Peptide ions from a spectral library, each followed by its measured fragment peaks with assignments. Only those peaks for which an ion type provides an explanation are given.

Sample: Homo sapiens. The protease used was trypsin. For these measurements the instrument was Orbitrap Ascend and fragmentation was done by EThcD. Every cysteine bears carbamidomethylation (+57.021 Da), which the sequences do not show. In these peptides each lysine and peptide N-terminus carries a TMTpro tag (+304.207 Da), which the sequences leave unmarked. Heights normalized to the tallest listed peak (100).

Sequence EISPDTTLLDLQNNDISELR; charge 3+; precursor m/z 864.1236
175.119: 30 "y1"
504.277: 31 "y4"
564.368: 100 "c2"
830.415: 33 "z7"
831.420: 40 "z7+H"
960.473: 59 "y8"
964.529: 26 "c6"
1316.639: 30 "y11"
1429.724: 36 "y12"
1647.914: 38 "c12"
1728.883: 31 "z15"
1875.999: 50 "c14"
Estimated probability: 99%

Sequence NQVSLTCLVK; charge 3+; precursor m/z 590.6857
436.283: 55 "c1"
451.320: 100 "y1"
547.315: 4 "b2"
550.388: 66 "y2"
564.342: 35 "c2"
646.384: 15 "b3"
647.453: 10 "z3"
663.411: 27 "c3"
663.472: 19 "y3"
733.416: 8 "b4"
750.442: 15 "c4"
823.503: 12 "y4"
828.496: 8 "b5-H2O"
908.525: 8 "z5"
947.547: 9 "b6"
964.574: 56 "c6"
1022.617: 8 "z6+H"
1108.649: 5 "z7"
1109.648: 16 "z7+H"
1124.598: 17 "c7"
1207.711: 13 "z8"
1208.716: 24 "z8+H"
1335.775: 8 "z9"
1336.776: 56 "z9+H"
Estimated probability: 99%